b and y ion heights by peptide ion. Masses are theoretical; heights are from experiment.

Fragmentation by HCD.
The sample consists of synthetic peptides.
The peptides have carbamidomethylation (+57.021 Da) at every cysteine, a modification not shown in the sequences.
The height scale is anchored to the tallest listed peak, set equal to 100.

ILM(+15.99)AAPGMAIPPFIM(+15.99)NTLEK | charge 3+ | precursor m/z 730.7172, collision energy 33
'147.113' '100' = y1
'227.175' '10' = b2
'445.248' '9' = b4
'516.285' '13' = b5
'554.789' '6' = y9²⁺
'603.315' '36' = y10²⁺
'604.330' '4' = y5
'670.359' '7' = b7
'801.400' '11' = b8
'872.437' '16' = b9
'873.452' '5' = y16²⁺
'1108.571' '6' = y9
'1205.623' '26' = y10

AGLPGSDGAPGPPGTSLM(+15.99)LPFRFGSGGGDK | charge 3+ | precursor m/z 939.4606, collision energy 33
'129.066' '2' = b2
'147.113' '16' = y1
'242.150' '3' = b3
'262.140' '5' = y2
'319.161' '8' = y3
'376.183' '18' = y4
'396.224' '11' = b5
'520.236' '32' = y6
'577.258' '94' = y7
'880.416' '4' = b11
'880.427' '4' = y9
'977.469' '100' = b12
'1249.610' '7' = b27²⁺

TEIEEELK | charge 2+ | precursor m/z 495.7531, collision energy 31
'147.113' '74' = y1
'231.098' '86' = b2
'260.197' '16' = y2
'344.182' '1' = b3
'380.708' '1' = y6²⁺
'389.239' '16' = y3
'445.229' '1' = y7²⁺
'473.224' '10' = b4
'518.282' '23' = y4
'647.325' '39' = y5
'731.309' '1' = b6
'760.409' '100' = y6
'889.451' '10' = y7

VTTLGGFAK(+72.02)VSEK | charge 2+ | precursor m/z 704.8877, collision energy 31
'147.113' '19' = y1
'201.123' '28' = b2
'276.155' '7' = y2
'302.171' '16' = b3
'363.187' '13' = y3
'440.742' '3' = y7²⁺
'462.256' '16' = y4
'472.277' '3' = b5
'529.298' '4' = b6
'554.306' '2' = y10²⁺
'567.314' '1' = b11²⁺
'655.354' '1' = y12²⁺
'662.372' '15' = y5
'676.366' '1' = b7
'733.409' '13' = y6
'747.404' '3' = b8
'880.477' '10' = y7
'937.499' '31' = y8
'994.520' '100' = y9
'1107.604' '20' = y10
'1208.652' '15' = y11
'1262.663' '1' = b12
'1309.700' '3' = y12

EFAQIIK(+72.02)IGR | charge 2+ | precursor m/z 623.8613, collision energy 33
'175.119' '11' = y1
'232.140' '24' = y2
'277.118' '20' = b2
'329.716' '3' = y5²⁺
'345.224' '22' = y3
'348.155' '5' = b3
'476.214' '6' = b4
'545.341' '51' = y4
'589.298' '3' = b5
'658.425' '100' = y5
'702.382' '1' = b6
'771.509' '81' = y6
'899.567' '38' = y7
'970.604' '50' = y8
'1117.673' '1' = y9

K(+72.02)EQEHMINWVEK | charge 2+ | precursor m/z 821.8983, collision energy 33
'147.113' '77' = y1
'276.155' '54' = y2
'330.166' '30' = b2
'375.224' '35' = y3
'428.187' '6' = b6²⁺
'458.225' '29' = b3
'484.729' '6' = b7²⁺
'528.768' '5' = y8²⁺
'541.750' '40' = b8²⁺
'561.303' '21' = y4
'587.267' '11' = b4
'634.790' '18' = b9²⁺
'657.319' '5' = y10²⁺
'675.346' '33' = y5
'721.840' '6' = y11²⁺
'724.326' '45' = b5
'788.430' '24' = y6
'855.367' '56' = b6
'919.471' '35' = y7
'968.451' '49' = b7
'1056.530' '37' = y8
'1082.494' '100' = b8
'1185.572' '21' = y9
'1268.573' '44' = b9
'1313.631' '19' = y10
'1367.641' '22' = b10
'1442.673' '4' = y11
'1496.684' '13' = b11

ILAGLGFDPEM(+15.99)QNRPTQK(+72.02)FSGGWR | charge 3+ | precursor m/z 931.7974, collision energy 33
'175.119' '8' = y1
'227.175' '35' = b2
'298.213' '6' = b3
'355.234' '24' = b4
'468.318' '2' = b5
'475.241' '1' = y4
'562.273' '4' = y5
'696.363' '2' = y11²⁺
'709.342' '4' = y6
'753.384' '3' = y12²⁺
'817.413' '4' = y13²⁺
'890.931' '9' = y14²⁺
'909.458' '3' = y7
'955.452' '2' = y15²⁺
'1003.979' '100' = y16²⁺
'1037.516' '3' = y8
'1061.492' '15' = y17²⁺
'1135.026' '10' = y18²⁺
'1163.537' '43' = y19²⁺
'1188.586' '10' = b21²⁺
'1217.097' '23' = b22²⁺
'1220.079' '4' = y20²⁺
'1235.617' '10' = y10
'1248.590' '14' = y21²⁺
'1284.108' '21' = y22²⁺
'1340.651' '3' = y23²⁺

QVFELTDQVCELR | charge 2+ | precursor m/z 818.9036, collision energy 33
'175.119' '23' = y1
'228.134' '100' = b2
'288.203' '9' = y2
'375.203' '5' = b3
'504.245' '61' = b4
'577.276' '2' = y4
'617.329' '8' = b5
'1262.604' '3' = y10

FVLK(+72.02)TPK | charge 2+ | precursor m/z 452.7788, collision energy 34
'147.113' '18' = y1
'244.166' '68' = y2
'247.144' '26' = b2
'329.710' '4' = y5²⁺
'345.213' '40' = y3
'360.228' '1' = b3
'545.329' '24' = y4
'658.413' '100' = y5
'757.482' '23' = y6

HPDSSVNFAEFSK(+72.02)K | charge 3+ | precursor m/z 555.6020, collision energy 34
'147.113' '9' = y1
'235.119' '24' = b2
'262.609' '1' = b5²⁺
'291.168' '1' = y4²⁺
'312.143' '3' = b6²⁺
'347.229' '34' = y2
'350.146' '3' = b3
'369.164' '5' = b7²⁺
'434.261' '51' = y3
'437.178' '4' = b4
'442.698' '6' = b8²⁺
'464.742' '1' = y7²⁺
'524.210' '42' = b5
'581.329' '58' = y4
'623.278' '28' = b6
'710.372' '65' = y5
'737.321' '100' = b7
'781.409' '49' = y6
'884.390' '19' = b8
'928.477' '13' = y7
'955.427' '4' = b9
'1042.520' '5' = y8
'1084.469' '3' = b10

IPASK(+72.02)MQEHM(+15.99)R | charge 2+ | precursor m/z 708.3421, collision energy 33
'175.119' '92' = y1
'211.144' '29' = b2
'282.181' '31' = b3
'459.213' '32' = y3
'651.800' '100' = y10²⁺
'847.355' '46' = y6
'1134.503' '34' = y8
'1205.540' '50' = y9

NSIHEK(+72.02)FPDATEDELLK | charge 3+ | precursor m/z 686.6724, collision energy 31
'147.113' '100' = y1
'187.144' '9' = y3²⁺
'202.082' '15' = b2
'260.197' '53' = y2
'291.138' '1' = b5²⁺
'315.166' '40' = b3
'373.281' '29' = y3
'391.196' '14' = b6²⁺
'424.224' '2' = y7²⁺
'452.225' '27' = b4
'502.324' '13' = y4
'565.782' '42' = y10²⁺
'581.268' '17' = b5
'781.384' '53' = b6
'843.368' '7' = b14²⁺
'918.478' '38' = y8
'928.452' '73' = b7
'928.967' '4' = y15²⁺
'1033.505' '45' = y9
'1130.558' '32' = y10
'1140.532' '6' = b9
'1477.742' '3' = y12

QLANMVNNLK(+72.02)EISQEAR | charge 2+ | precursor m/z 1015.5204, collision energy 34
'175.119' '21' = y1
'242.150' '23' = b2
'246.156' '25' = y2
'313.187' '19' = b3
'375.199' '10' = y3
'427.230' '9' = b4
'503.257' '10' = y4
'558.270' '3' = b5
'590.289' '55' = y5
'657.339' '4' = b6
'703.373' '32' = y6
'771.382' '2' = b7
'832.416' '48' = y7
'998.509' '10' = b9
'1032.532' '57' = y8
'1145.616' '26' = y9
'1259.659' '34' = y10
'1373.702' '100' = y11
'1472.770' '47' = y12
'1603.811' '15' = y13
'1717.854' '16' = y14
'1788.891' '13' = y15